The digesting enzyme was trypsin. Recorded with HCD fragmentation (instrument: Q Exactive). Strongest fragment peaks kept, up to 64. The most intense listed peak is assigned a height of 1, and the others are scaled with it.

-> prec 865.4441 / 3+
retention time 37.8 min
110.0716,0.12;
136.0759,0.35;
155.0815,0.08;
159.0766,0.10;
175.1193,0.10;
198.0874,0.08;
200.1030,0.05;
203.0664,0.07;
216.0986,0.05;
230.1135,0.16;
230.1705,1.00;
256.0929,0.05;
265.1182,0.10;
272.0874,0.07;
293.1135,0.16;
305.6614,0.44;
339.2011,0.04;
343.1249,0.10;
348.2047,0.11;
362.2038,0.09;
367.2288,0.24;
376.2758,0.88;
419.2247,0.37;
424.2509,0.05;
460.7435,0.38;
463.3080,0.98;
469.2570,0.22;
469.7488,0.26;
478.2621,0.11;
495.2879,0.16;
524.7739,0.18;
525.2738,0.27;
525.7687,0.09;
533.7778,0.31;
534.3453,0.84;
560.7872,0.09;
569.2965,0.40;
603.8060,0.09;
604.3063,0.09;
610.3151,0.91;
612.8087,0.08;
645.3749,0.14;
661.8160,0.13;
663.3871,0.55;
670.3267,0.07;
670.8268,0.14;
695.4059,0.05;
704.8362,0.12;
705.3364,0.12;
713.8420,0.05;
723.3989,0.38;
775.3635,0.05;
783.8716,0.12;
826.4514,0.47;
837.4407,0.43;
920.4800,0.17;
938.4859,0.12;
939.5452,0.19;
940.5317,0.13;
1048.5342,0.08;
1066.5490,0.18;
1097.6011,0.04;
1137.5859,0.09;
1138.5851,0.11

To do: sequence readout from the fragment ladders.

The precursor is at m/z 865.4441, its charge is 3+, and its neutral mass is 2593.310 Da.

y ladder, starting at 19.018 for water plus a proton, read from the C-terminus:
y1 376.2758: +357.2580 = K(+229.16)
y2 463.3080: +87.0322 = S
y3 534.3453: +71.0373 = A
y4 663.3871: +129.0418 = E
y5 826.4514: +163.0643 = Y
y(n) 1097.6011: +271.1497 = an open gap
From the last y ion to the whole peptide (MH+): 1496.72 = an open gap

b ions, from the N-terminus, starting at a proton (1.007):
b1 367.2288: +366.2215 = H with the terminal +229.16
b2 424.2509: +57.0221 = G
b3 495.2879: +71.0370 = A
b4 610.3151: +115.0272 = D
b5 723.3989: +113.0838 = L/I
b6 837.4407: +114.0418 = N
b7 938.4859: +101.0452 = T
b8 1066.5490: +128.0631 = Q
b9 1137.5859: +71.0369 = A

Given the precursor mass, the b ion at 1137.5859 and the y ion at 1097.6011 break bonds that are 360.14 apart: an open gap

Result: [TMT6plex]-HGADLNTQA{360.14}{271.1497}YEASK[TMT6plex], incomplete where a mass is shown. L is written for L/I.

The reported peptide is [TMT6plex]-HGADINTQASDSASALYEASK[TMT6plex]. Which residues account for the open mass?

360.14: SDSA, 360.128 by calculation
271.1497: SAL, 271.153 by calculation
The whole peptide comes to 2593.303 Da, against 2593.310 measured.

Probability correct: 99%
Ion assignments: 110.0716 [immonium H] | 136.0759 [immonium Y] | 159.0766 [int(AS)] | 198.0874 [int(NT-H2O)] | 200.1030 [int(QA)] | 203.0664 [int(SD)] | 216.0986 [int(NT)] | 230.1135 [int(TQ)] | 230.1705 [cleaved tag] | 265.1182 [int(YE-CO)] | 293.1135 [int(YE)] | 305.6614 [b4++] | 362.2038 [b5++] | 367.2288 [b1] | 376.2758 [y1] | 419.2247 [b6++] | 424.2509 [b2] | 460.7435 [b7-H2O++] | 463.3080 [y2] | 469.7488 [b7++] | 495.2879 [b3] | 524.7739 [b8-H2O++] | 533.7778 [b8++] | 534.3453 [y3] | 560.7872 [b9-NH3++] | 569.2965 [b9++] | 603.8060 [b10-H2O++] | 604.3063 [b10-H2O++ 13C] | 610.3151 [b4] | 612.8087 [b10++] | 645.3749 [y4-H2O] | 661.8160 [b11-NH3++] | 663.3871 [y4] | 670.3267 [b11++] | 695.4059 [a5] | 704.8362 [b12-H2O++] | 705.3364 [b12-H2O++ 13C] | 713.8420 [b12++] | 723.3989 [b5] | 783.8716 [b14-H2O++] | 826.4514 [y5] | 837.4407 [b6] | 920.4800 [b7-H2O] | 938.4859 [b7] | 1048.5342 [b8-H2O] | 1066.5490 [b8] | 1097.6011 [y8] | 1137.5859 [b9] | 1138.5851 [b9 13C]